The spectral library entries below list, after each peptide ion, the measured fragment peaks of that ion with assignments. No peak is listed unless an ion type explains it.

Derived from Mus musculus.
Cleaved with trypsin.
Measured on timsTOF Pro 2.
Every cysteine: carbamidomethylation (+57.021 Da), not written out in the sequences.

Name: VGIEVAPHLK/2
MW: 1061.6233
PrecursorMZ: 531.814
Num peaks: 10
260.20 140 y2
342.20 141 int. IEV
348.20 386 int. PHL
397.25 157 y3
482.28 160 y9(2+)
494.30 846 y4
565.35 394 y5
664.41 390 y6
793.45 999 y7
963.56 426 y9
Assignment confidence: 0.99

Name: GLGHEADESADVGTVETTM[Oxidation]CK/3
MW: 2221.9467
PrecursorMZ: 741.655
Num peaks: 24
274.10 106 int. SAD
290.12 95 y2-NH3
491.23 95 y4-CH4SO
541.72 404 b11(2+)
555.23 73 y4
565.27 83 b6
591.26 87 b12(2+)
592.27 194 y5-CH4SO
656.27 147 y5
680.30 166 b7
767.31 100 y6-H2O
785.31 578 y6
809.34 200 b8
878.36 86 b9-H2O
884.39 281 y7
896.37 142 b9
967.42 127 b10
978.45 174 y9-CH4SO
1024.45 78 y9-H2O
1042.46 364 y9
1064.43 106 b11-H2O
1082.44 999 b11
1181.50 182 b12
1256.54 82 y11
Assignment confidence: 0.99

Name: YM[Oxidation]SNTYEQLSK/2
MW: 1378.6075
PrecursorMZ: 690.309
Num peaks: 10
458.26 118 y4-NH3
475.29 357 y4
604.33 226 y5
658.31 391 precursor-CH4SO(2+)
868.43 114 y7
982.49 488 y8
1069.52 932 y9
1070.52 999 y9 iso1
1152.56 130 y10-CH4SO
1216.54 146 y10
Assignment confidence: 0.99

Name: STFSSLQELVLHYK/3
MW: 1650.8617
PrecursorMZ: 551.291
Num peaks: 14
310.17 313 y2
350.22 511 int. VLH
429.22 174 y3-H2O
447.24 287 y3
506.28 531 y8-H2O(2+)
560.31 833 y4
658.86 178 y11(2+)
659.39 733 y5
772.47 999 y6
901.52 470 y7
1012.55 729 y8-NH3
1029.57 444 y8
1030.58 501 y8 iso1
1142.67 168 y9
Assignment confidence: 0.99